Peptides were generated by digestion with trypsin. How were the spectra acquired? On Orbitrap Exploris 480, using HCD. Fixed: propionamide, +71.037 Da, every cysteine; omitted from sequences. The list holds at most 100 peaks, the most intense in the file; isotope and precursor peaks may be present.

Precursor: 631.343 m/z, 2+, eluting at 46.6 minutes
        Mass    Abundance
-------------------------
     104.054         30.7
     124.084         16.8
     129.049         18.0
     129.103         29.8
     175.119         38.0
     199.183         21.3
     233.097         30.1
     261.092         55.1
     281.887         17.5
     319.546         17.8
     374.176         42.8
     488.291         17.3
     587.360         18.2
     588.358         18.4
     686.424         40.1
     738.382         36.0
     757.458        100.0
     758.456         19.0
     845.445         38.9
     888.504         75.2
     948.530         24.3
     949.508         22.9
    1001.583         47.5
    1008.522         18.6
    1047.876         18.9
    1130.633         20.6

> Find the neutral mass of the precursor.
Evaluating 2 × (m/z − 1.00728) gives 1260.671 Da.

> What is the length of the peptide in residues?
11 residues long.

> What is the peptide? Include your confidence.
MELMAVIEGLR (strong)

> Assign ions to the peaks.
mz,ion
757.458,y7
888.504,y8
261.092,b2
1001.583,y9
374.176,b3
686.424,y6
175.119,y1
104.054,imm(M)
233.097,a2
1130.633,y10
758.456,y7 13C
587.360,y5

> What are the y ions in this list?
y1, y5, y6, y7, y8, y9 and y10.

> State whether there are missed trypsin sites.
None present.